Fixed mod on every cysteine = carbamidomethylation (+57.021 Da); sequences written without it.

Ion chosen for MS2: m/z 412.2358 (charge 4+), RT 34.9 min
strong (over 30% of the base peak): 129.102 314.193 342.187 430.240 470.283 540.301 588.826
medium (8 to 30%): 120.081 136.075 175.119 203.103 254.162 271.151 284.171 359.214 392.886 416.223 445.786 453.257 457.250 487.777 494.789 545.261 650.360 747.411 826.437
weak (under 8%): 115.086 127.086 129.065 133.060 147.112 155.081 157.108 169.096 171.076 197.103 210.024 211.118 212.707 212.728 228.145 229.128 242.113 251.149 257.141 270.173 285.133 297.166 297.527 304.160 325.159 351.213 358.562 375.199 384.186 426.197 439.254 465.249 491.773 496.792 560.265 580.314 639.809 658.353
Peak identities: 203.103 (y2 +PS), 430.240 (y4 +AR), 545.261 (y5 +D), 658.353 (y6 +L), 826.437 (y8 +PA), 491.773 (y9++ +R), 540.301 (y10++ +P), 588.826 (y11++ +P), 392.886 (y11+++), 271.151 (b3 +RGG), 342.187 (b4 +A), 470.283 (b5 +K), 284.171 (b6++ +P), 494.789 (b10++), 580.314 (y11-NH3++), 197.103 (b2-NH3), 325.159 (b4-NH3), 453.257 (b5-NH3), 314.193 (a4), 129.065 (int GA), 169.096 (int PA), 228.145 (int AR), 254.162 (int PR), 351.213 (int PPR), 650.360 (int PRPALD)
Sequence: RGGAKPPRPALDARPS
Match probability: 99%
Elemental formula: C70H120N26O20
Precursor error: -1.9 ppm
Share of listed intensity explained: 63%
From protein: Cadherin-5 (CDH5, P33151)
Residues: 668-683
Organism: Homo sapiens
Precursor neutral mass: 1644.914 Da

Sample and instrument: Sample organism: Homo sapiens. Sample conditions: material: lung tissue; clinical group: adjacent non-malignant lung tissue; method: nanoLC-MS/MS, Q Exactive Plus, data-dependent, label-free. MS/MS fragmentation: HCD.